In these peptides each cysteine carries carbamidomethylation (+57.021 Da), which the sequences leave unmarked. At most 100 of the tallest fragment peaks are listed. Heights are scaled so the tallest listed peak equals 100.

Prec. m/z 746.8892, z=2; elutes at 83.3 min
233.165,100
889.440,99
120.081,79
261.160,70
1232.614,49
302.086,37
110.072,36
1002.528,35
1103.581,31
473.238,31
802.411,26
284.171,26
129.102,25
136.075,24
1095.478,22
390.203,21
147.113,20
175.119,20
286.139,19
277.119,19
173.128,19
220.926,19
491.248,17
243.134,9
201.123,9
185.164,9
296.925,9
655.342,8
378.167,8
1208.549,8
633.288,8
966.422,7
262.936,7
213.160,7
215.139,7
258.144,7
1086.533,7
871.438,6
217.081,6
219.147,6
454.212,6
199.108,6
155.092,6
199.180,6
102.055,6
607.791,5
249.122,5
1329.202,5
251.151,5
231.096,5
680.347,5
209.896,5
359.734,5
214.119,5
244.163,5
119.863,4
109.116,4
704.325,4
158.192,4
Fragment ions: {"147.113": "y1", "284.171": "y2", "655.342": "y5", "802.411": "y6", "889.440": "y7", "1002.528": "y8", "1103.581": "y9", "1232.614": "y10", "261.160": "b2", "390.203": "b3", "491.248": "b4", "129.102": "y1-H2O", "871.438": "y7-H2O", "473.238": "b4-H2O", "233.165": "a2", "173.128": "IS-CO internal", "201.123": "IS internal", "215.139": "TI internal", "231.096": "ET internal", "243.134": "EL internal", "249.122": "FE-CO internal", "251.151": "LH internal", "277.119": "FE internal", "378.167": "FET internal", "102.055": "immonium E", "110.072": "immonium H", "120.081": "immonium F"}
Putative peptide: LFETISFEELHK, 99%
Elemental formula: C70H105N15O21 | Calculated monoisotopic mass: 1491.7609 Da | Backbone bonds with an ion: 8 of 11 | Protein match: Probable ethanolamine kinase (EMB1187, O81024) | Residues: 200-211 | Measured neutral mass: 1491.764 Da

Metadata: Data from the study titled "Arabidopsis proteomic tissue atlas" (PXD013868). Sampled organism(s): Arabidopsis thaliana. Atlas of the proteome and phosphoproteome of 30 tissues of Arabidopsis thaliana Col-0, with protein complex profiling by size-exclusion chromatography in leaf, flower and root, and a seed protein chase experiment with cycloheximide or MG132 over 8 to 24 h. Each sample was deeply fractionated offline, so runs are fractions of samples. Conditions of this sample: strain: Columbia-0; genotype: wild type. For digestion, trypsin was used. The mass spectrometer used was Q Exactive HF, with HCD as the fragmentation method.